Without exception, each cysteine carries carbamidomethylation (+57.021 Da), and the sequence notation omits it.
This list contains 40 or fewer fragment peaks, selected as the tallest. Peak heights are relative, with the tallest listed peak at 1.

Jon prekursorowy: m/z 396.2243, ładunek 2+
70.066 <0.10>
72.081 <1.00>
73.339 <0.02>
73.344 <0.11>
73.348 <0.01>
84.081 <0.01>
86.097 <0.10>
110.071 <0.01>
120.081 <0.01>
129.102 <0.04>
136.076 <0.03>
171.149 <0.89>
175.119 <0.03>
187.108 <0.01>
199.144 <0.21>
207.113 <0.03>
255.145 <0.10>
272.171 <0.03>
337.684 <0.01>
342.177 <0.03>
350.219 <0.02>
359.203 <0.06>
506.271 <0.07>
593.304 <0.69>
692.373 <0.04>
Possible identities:
* VVSFSPR (0.99)
PTMs: none
Theoretical neutral mass: 790.4337 Da
Matched intensity: 90%
Bonds covered: 6 of 6
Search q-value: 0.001
Observed mass: 790.434 Da
Residues the ladder does not order: none
Labelled peaks: 70.066 is immonium P | 72.081 is immonium V | 120.081 is immonium F | 171.149 is a2 | 175.119 is y1 | 187.108 is int. VS | 199.144 is b2 | 255.145 is y2-NH3 | 272.171 is y2 | 337.684 is y6-H2O++ | 342.177 is y3-NH3 | 359.203 is y3 | 506.271 is y4 | 593.304 is y5 | 692.373 is y6

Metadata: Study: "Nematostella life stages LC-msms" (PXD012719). Sample organism: Nematostella vectensis. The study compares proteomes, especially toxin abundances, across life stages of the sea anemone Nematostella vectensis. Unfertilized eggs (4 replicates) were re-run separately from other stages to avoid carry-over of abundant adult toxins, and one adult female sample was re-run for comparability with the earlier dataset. The protein sample was treated with trypsin for digestion. The instrument in this experiment was Q Exactive. The software merged each recognised isotope cluster into one peak at charge 1.